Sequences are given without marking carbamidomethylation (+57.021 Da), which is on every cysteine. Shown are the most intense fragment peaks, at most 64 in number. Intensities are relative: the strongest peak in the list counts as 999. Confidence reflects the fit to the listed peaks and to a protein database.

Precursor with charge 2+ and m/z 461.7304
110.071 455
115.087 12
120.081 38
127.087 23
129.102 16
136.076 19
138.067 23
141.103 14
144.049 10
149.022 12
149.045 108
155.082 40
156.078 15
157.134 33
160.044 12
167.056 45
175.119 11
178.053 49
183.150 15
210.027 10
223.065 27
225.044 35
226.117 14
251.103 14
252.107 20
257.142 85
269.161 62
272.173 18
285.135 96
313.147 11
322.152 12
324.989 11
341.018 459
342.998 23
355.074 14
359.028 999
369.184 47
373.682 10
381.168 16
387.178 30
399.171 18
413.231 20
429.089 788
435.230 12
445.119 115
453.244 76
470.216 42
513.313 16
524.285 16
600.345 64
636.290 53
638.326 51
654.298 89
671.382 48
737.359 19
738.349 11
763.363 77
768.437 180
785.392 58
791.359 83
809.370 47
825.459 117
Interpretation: HFNAPSHI
How sure: very strong, 99%
PTMs: none | Explained intensity: 28% | Backbone bonds with an ion: 6 of 7 | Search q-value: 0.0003 | Measured neutral mass: 921.446 Da
Ion assignments: 110.071 imm. H; 120.081 imm. F; 257.142 a2; 269.161 y2; 285.135 b2; 322.152 int(PSH); 381.168 b3-H2O; 387.178 b7-H2O^2; 399.171 b3; 435.230 y4-H2O; 453.244 y4; 470.216 b4; 524.285 y5; 636.290 b6-H2O; 638.326 y6; 654.298 b6; 763.363 a7; 785.392 y7; 791.359 b7

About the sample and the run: The sample material stems from Homo sapiens. Sample conditions: strain: HEK293T; material: cell lysate immunoprecipitate; genotype: overexpression of tagged ZMYND8, ubiquitin and SPOP. Digestion was done with trypsin. Instrument used: LTQ Orbitrap Elite. Fragments with a clear isotope pattern were recalculated as singly charged ions.